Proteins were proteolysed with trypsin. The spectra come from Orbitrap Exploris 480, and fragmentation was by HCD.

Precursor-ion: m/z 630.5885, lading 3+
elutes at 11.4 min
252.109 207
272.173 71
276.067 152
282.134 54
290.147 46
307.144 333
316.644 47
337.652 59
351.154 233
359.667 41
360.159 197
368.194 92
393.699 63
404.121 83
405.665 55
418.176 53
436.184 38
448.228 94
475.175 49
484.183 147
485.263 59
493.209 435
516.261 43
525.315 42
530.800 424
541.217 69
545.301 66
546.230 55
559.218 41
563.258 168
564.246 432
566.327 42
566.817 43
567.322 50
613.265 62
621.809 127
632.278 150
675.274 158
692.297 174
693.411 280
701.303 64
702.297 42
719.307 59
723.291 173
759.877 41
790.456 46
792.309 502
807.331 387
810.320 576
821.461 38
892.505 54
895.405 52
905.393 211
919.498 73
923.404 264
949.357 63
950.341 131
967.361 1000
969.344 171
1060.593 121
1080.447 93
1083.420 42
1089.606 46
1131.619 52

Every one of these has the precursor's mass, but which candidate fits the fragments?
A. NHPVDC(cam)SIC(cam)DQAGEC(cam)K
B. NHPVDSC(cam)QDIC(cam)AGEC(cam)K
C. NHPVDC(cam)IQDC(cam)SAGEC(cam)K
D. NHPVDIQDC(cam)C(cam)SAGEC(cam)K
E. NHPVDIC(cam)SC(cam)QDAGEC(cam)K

Choose A, NHPVDC(cam)SIC(cam)DQAGEC(cam)K. Tally of matched b and y ions: 18 for A, 12 for B, 10 for C, 9 for D and 14 for E.

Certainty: 99%
Fragment ions:
307.144  y2
436.184  y3
493.209  y4
564.246  y5
692.297  y6
807.331  y7
967.361  y8
484.183  y8^2
1080.447  y9
252.109  b2
448.228  b4
563.258  b5
282.134  b5^2
723.291  b6
810.320  b7
405.665  b7^2
923.404  b8
792.309  b14^2
418.176  y3-18
675.274  y6-17
337.652  y6-18^2
949.357  y8-18
950.341  y8-17
475.175  y8-18^2
546.230  b5-17
905.393  b8-18
895.405  a8
276.067  DC(cam) internal
404.121  C(cam)DQ internal
559.218  PVDC(cam)S internal